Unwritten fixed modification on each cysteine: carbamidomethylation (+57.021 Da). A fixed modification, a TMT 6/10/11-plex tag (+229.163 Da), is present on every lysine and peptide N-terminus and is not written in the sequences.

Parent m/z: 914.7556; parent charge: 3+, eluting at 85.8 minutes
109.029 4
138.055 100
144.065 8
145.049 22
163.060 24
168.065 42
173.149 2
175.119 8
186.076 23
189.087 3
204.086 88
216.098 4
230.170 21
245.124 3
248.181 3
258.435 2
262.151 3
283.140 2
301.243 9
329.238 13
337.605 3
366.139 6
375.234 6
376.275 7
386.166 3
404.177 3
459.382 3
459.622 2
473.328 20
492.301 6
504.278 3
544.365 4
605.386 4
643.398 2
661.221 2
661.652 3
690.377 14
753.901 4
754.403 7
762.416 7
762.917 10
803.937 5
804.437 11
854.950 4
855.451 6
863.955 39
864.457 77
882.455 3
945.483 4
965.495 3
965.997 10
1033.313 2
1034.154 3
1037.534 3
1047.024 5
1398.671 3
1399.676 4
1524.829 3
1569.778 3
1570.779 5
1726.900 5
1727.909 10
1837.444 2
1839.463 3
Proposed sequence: VYIN[Glycan:HexNAc2Hex5]DSVELSR via the M+2 peak
Confidence: 0.90
Chemical formula: C110[13C]4H187N18[15N]O57 | Matched intensity: 72% | Source protein: Cathepsin F (Ctsf, Q9R013) | Protein positions: 353-363 | Neutral mass: 2741.245 Da (M+2 peak) | Residues the ladder does not order: N4-D5, S6-V7
Marked peaks: 138.055: ox HexNAc fragment; 144.065: ox HexNAc fragment; 168.065: ox HexNAc-2H2O; 175.119: y1; 186.076: ox HexNAc-H2O; 204.086: ox HexNAc; 230.170: intact tag; 245.124: y2-NH3; 262.151: y2; 301.243: a1; 329.238: b1; 366.139: ox HexHexNAc; 375.234: y3; 492.301: b2; 504.278: y4; 605.386: b3; 690.377: y6; 762.416: Y0 2+; 762.917: Y0 2+ 13C; 863.955: Y1 2+; 864.457: Y1 2+ 13C; 965.495: Y2 2+; 965.997: Y2 2+ 13C; 1726.900: Y1; 1727.909: Y1 13C

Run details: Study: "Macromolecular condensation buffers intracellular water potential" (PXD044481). Origin (species): Mus musculus. The sample: material: primary lung fibroblasts; tmt channels: control, hypoosmotic, hyperosmotic, low temperature, high temperature (duplicates) mixed in one run. For digestion, trypsin was used. These are HCD spectra acquired on Q Exactive.